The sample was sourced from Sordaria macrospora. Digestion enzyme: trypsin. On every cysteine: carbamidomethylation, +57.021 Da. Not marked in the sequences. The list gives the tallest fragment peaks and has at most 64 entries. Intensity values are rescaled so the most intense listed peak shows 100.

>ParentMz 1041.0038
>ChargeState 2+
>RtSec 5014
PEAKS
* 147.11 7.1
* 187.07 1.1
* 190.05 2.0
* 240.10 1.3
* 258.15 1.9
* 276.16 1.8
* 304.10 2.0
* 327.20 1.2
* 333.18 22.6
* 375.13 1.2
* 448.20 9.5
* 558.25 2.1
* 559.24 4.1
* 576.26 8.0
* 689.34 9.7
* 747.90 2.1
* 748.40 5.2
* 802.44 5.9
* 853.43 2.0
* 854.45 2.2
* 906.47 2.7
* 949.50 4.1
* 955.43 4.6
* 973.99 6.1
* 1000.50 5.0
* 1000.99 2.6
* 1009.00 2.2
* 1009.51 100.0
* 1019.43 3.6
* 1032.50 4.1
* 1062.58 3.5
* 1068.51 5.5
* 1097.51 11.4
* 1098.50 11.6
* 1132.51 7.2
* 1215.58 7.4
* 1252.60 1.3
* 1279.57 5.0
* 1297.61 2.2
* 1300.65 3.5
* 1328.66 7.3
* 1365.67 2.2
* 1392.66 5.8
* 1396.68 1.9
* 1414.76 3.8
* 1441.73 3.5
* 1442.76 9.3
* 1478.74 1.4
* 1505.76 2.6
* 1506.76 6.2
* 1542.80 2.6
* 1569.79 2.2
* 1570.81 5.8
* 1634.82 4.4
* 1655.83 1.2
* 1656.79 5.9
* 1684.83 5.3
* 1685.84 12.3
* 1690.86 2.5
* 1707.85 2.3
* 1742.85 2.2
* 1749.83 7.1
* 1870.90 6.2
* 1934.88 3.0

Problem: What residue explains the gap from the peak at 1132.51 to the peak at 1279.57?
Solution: The difference is 147.06, which corresponds to phenylalanine (F), residue mass 147.07.

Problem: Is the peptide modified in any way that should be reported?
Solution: Yes, acetylation on the N-terminus and oxidation on M1.

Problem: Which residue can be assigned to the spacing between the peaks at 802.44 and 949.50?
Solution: The gap comes to 147.06. The residue that fits is phenylalanine (F), residue mass 147.07.

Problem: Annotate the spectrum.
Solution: 147.11 -> y1 +K; 276.16 -> y2 +E; 333.18 -> y3 +G; 448.20 -> y4 +D; 576.26 -> y5 +Q; 689.34 -> y6 +L; 802.44 -> y7 +L; 949.50 -> y8 +F; 1062.58 -> y9 +L; 747.90 -> y12²⁺ +RFE; 190.05 -> b1 +(ac)-M(ox); 304.10 -> b2 +N; 375.13 -> b3 +A; 1019.43 -> b8; 1132.51 -> b9 +L; 1279.57 -> b10 +F; 1392.66 -> b11 +L; 1505.76 -> b12 +L; 1934.88 -> b16; 258.15 -> y2-H2O; 558.25 -> y5-H2O; 559.24 -> y5-NH3; 240.10 -> b2-CH4SO; 955.43 -> b8-CH4SO; 1068.51 -> b9-CH4SO; 1215.58 -> b10-CH4SO; 1328.66 -> b11-CH4SO; 1684.83 -> b14-CH4SO; 1870.90 -> b16-CH4SO; 1009.00 -> precursor-CH4SO²⁺; 1032.50 -> precursor-NH3²⁺

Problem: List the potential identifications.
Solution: (ac)-M(ox)NAPDRFELFLLQDGEK
Match confidence: high, 99%
Other candidates: none close

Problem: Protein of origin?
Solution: DNA-directed RNA polymerase RBP11-like dimerisation domain-containing protein (SMACR_02632, A0A8S9A5K0), residues 1 to 17.